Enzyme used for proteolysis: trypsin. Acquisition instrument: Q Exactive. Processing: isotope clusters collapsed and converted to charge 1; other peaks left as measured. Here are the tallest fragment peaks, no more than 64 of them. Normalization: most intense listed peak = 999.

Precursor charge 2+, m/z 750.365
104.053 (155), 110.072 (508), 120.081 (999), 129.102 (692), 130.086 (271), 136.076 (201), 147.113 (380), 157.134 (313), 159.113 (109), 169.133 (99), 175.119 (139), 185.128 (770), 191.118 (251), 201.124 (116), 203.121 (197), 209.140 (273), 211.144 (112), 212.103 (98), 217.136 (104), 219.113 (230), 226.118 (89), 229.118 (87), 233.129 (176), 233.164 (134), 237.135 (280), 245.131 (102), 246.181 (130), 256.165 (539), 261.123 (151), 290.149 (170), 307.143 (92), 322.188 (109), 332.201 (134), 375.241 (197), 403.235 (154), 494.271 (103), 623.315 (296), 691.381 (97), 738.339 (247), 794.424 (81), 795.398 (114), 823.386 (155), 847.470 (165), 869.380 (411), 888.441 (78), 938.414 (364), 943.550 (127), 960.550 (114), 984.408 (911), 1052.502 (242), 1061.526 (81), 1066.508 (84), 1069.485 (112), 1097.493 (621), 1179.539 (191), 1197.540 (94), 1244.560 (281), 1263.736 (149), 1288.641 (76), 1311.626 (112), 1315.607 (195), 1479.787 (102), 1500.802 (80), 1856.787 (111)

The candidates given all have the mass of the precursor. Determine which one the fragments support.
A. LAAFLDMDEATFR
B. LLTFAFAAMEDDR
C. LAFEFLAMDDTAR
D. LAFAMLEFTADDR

Candidate A.

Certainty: 99%
Ions assigned: 175.119 -> y1+, 322.188 -> y2+, 494.271 -> y4+, 623.315 -> y5+, 738.339 -> y6+, 869.380 -> y7+, 984.408 -> y8+, 1097.493 -> y9+, 1244.560 -> y10+, 1315.607 -> y11+, 185.128 -> b2+, 256.165 -> b3+, 403.235 -> b4+, 157.134 -> a2+, 375.241 -> a4+, 191.118 -> int. AF-CO, 201.124 -> int. LD-CO, 219.113 -> int. AF, 229.118 -> int. LD, 290.149 -> int. AAF, 104.053 -> Imm-M, 120.081 -> Imm-F